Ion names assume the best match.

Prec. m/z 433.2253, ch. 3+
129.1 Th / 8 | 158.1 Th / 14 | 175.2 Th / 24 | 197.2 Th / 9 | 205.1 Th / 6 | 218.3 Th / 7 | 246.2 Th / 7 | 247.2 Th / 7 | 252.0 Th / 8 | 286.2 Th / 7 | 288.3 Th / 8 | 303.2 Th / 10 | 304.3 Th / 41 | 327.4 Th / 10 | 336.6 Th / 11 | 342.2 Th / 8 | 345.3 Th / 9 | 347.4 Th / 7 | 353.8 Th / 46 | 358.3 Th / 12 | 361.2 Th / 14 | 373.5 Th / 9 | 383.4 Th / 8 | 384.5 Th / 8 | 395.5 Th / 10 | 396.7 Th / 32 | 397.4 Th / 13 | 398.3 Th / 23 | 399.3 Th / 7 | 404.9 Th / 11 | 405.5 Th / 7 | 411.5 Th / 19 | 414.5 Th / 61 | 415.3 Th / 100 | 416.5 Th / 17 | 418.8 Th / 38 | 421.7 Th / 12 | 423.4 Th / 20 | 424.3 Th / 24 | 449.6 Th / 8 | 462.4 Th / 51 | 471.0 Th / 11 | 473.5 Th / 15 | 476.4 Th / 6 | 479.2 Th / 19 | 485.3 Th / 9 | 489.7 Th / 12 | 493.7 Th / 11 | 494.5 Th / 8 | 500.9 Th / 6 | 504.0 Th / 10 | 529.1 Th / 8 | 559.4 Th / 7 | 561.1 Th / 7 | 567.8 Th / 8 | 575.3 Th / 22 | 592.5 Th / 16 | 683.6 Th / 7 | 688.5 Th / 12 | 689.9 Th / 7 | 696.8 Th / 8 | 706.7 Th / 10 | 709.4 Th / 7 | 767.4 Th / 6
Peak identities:
y3 347.4
y4 462.4
y6^2 353.8
y8^2 504.0
b6^2 418.8
b7^2 476.4
y1-H2O 129.1
b4-NH3 575.3
Rank 1: YKWNPFDVTK
Conf.: 95%
Modifications: none | Elemental formula: C63H88N14O16 | Calculated monoisotopic mass: 1296.6503 Da | Share of listed intensity explained: 19% | Bonds covered: 4 of 9 | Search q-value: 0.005 | Precursor neutral mass: 1296.654 Da | Order taken from the database: Y1-K2, W3-N4, P5-F6, V8-K10

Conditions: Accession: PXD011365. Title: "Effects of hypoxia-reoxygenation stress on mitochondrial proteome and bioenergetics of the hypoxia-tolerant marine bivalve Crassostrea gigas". The sample analysed here came from Magallana gigas. Sample details: material: gill mitochondria. The proteins underwent trypsin digestion. Note that fragmentation was by CID. The fragment scans are low resolution (about ±0.5 m/z).